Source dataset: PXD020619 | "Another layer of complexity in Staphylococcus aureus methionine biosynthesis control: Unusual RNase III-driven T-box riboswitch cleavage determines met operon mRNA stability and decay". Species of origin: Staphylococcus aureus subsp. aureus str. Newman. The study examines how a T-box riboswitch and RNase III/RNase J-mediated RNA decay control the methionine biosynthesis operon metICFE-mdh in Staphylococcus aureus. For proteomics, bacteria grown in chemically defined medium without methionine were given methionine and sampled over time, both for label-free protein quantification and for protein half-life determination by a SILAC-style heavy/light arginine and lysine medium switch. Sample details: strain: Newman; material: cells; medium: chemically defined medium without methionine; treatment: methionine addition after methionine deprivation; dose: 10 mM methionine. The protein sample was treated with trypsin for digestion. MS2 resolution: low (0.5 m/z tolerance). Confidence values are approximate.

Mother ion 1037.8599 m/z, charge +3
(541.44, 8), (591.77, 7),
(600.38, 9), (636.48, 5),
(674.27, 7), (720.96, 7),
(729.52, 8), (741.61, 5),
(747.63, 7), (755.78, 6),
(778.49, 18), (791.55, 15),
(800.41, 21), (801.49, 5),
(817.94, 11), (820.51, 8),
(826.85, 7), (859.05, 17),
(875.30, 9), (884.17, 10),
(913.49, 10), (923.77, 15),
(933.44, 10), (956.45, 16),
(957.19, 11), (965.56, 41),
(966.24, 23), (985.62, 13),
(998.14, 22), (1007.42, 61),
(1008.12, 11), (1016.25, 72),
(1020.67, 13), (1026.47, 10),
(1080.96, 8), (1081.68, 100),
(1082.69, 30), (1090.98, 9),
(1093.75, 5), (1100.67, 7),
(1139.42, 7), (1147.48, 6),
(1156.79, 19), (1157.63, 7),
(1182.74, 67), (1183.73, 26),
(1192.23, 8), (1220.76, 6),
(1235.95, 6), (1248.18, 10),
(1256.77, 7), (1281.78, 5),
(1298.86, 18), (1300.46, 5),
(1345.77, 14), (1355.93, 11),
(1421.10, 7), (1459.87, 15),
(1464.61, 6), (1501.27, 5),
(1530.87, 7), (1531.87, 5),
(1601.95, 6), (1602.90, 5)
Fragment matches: 600.38 -> y5, 729.52 -> y6 +E, 800.41 -> y7 +A, 913.49 -> y8 +I, 1081.68 -> y10 +PA, 541.44 -> y10^2, 1182.74 -> y11 +T, 1345.77 -> y12 +Y, 1459.87 -> y13 +N, 1530.87 -> y14 +A, 1601.95 -> y15 +A, 636.48 -> b6, 820.51 -> b8 +AI, 1093.75 -> b10 +LC[+57.0215], 1281.78 -> b12 +TS, 791.55 -> b16^2, 884.17 -> b18^2 +AN, 965.56 -> b19^2 +Y, 1016.25 -> b20^2 +T, 1156.79 -> b23^2 +PAI, 1192.23 -> b24^2 +A, 1256.77 -> b25^2 +E, 1300.46 -> b26^2 +S, 817.94 -> b17-18^2, 1007.42 -> b20-18^2 or b20-17^2, 1082.69 -> y10+i, 1183.73 -> y11+i, 1531.87 -> y14+i, 1602.90 -> y15+i
ID: GSER[+10.0083]PVAILC[+57.0215]TSGTAAANYTPAIAESQISR[+10.0083]
How sure: 99%
Could also be: nothing close
PTMs: a heavy SILAC label on R4, carbamidomethylation on C10 and a heavy SILAC label on R30 | Monoisotopic mass: 3110.5569 Da | Mass error: +0.3 ppm | Explained intensity: 63% | Bonds covered: 15 of 29 | Protein's organism: Staphylococcus aureus | Residues whose order the peaks leave open: G1-V6, A7-I8, L9-C10, T11-S12, G13-A15, P21-A22, Q27-R30